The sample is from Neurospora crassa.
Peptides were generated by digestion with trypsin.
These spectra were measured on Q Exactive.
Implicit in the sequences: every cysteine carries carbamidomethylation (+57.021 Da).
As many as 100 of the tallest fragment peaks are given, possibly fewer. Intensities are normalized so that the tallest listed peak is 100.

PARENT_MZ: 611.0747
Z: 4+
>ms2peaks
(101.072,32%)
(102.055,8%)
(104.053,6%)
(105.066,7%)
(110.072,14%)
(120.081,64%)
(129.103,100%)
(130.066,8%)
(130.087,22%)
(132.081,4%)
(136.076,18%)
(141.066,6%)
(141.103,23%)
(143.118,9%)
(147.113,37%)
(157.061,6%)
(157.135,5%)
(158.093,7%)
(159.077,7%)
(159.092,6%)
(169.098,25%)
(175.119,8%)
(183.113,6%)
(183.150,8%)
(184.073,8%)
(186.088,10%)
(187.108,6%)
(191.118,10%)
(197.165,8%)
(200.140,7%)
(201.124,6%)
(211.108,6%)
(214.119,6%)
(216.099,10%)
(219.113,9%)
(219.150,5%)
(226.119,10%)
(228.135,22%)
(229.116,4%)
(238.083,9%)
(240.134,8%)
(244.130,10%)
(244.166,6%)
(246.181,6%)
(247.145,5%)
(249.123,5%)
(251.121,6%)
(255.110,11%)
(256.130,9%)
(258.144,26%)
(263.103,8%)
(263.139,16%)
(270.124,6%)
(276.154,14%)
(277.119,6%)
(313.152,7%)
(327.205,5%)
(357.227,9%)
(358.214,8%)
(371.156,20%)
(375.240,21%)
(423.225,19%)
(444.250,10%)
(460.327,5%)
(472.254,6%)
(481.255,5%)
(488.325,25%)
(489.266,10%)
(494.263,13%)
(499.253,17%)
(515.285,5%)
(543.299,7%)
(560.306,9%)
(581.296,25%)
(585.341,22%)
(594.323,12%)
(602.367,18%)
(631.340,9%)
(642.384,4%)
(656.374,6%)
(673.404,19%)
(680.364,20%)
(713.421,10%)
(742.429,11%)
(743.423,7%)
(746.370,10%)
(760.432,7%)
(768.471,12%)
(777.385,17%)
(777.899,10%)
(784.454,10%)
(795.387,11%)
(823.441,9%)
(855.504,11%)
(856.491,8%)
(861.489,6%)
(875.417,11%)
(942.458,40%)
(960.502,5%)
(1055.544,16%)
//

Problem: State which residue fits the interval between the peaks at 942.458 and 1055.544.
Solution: Peak-to-peak difference 113.086; matches leucine or isoleucine (L/I), residue mass 113.084.

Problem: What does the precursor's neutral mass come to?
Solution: The neutral mass is 2440.270 Da, from (m/z − 1.00728) × 4.

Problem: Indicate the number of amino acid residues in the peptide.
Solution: Peptide length = 22 residues.

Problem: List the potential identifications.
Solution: KFVINASQPASDKIFDVSAFEK
Estimated confidence: near certain

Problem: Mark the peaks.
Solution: Q immonium = 101.072, E immonium = 102.055, F immonium = 120.081, y_1-H2O = 129.103, y_2-NH3²⁺ = 130.066, y_1-NH3 = 130.087, y_1 = 147.113, int PAS = 256.130, y_2-H2O = 258.144, y_2 = 276.154, int SQP = 313.152, int VIN = 327.205, b_3-H2O = 357.227, b_3-NH3 = 358.214, int PASD = 371.156, b_3 = 375.240, y_3 = 423.225, a_4 = 460.327, b_4 = 488.325, y_4 = 494.263, int PASDK = 499.253, y_5 = 581.296, b_5-NH3 = 585.341, b_5 = 602.367, b_6-NH3 = 656.374, b_6 = 673.404, y_6 = 680.364, b_7-H2O = 742.429, b_7 = 760.432, y_7 = 795.387, y_8 = 942.458, y_9 = 1055.544

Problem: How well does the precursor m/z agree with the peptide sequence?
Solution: Calculation gives m/z 611.0732, hence an error of +2.4 ppm.

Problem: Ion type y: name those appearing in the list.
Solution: y1, y2, y3, y4, y5, y6, y7, y8 and y9.